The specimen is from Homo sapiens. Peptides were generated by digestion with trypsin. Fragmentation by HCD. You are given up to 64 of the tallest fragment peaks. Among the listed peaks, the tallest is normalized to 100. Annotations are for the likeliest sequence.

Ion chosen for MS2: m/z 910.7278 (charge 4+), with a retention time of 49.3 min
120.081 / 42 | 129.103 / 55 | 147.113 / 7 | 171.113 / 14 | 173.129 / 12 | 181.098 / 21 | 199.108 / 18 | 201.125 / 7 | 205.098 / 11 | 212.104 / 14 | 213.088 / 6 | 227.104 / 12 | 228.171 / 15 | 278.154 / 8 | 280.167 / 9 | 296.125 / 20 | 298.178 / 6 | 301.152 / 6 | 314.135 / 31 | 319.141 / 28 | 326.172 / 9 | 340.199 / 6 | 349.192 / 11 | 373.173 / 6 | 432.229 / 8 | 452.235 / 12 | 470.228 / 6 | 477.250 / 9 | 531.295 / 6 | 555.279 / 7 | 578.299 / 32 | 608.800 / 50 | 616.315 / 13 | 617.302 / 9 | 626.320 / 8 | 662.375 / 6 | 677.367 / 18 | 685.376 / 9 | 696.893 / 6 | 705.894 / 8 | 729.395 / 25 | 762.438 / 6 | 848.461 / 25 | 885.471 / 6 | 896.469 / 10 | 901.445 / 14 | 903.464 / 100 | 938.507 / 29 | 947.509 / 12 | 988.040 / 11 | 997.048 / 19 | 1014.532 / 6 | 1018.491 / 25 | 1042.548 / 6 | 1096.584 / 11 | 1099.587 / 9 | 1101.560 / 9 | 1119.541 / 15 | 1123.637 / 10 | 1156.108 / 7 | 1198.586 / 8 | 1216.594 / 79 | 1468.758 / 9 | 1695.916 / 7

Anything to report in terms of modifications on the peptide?
No modification to report.

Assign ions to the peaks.
y1 +K at 147.113 | y2 +M at 278.154 | y3 +A at 349.192 | y4 +Q at 477.250 | y5 +T at 578.299 | y6 +V at 677.367 | y8 +PE at 903.464 | y8²⁺ at 452.235 | y9 +D at 1018.491 | y10 +T at 1119.541 | y11 +P at 1216.594 | y11²⁺ at 608.800 | b2 +VK at 228.171 | b10 at 1123.637 | b12²⁺ +SL at 662.375 | b13²⁺ +S at 705.894 | b14²⁺ +I at 762.438 | b16 +GD at 1695.916 | b16²⁺ at 848.461 | b18²⁺ +PT at 947.509 | b19²⁺ +V at 997.048 | b22²⁺ +FGN at 1156.108 | y1-H2O at 129.103 | y11-H2O at 1198.586 | b13-H2O²⁺ at 696.893 | b18-H2O²⁺ at 938.507 | b19-H2O²⁺ at 988.040 | int. IG at 171.113 | int. IS-CO at 173.129 | int. PT-H2O at 181.098 | int. PT at 199.108 | int. IS at 201.125 | int. FG at 205.098 | int. PN at 212.104 | int. DP at 213.088 | int. PE at 227.104 | int. PTV-H2O at 280.167 | int. DPT-H2O at 296.125 | int. PTV at 298.178 | int. TQA at 301.152 | int. DPT at 314.135 | int. FGN at 319.141 | int. PEV at 326.172 | int. KPN at 340.199 | int. SIGD at 373.173 | int. FGNL at 432.229 | int. PEVTQ at 555.279 | int. PTVFGN at 616.315 | int. PEVTQA at 626.320 | int. PNKTMI at 685.376 | Imm-F at 120.081

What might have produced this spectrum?
VKPNPNKTMISLSIGDPTVFGNLPTDPEVTQAMK
How sure: firm
Competing matches: none found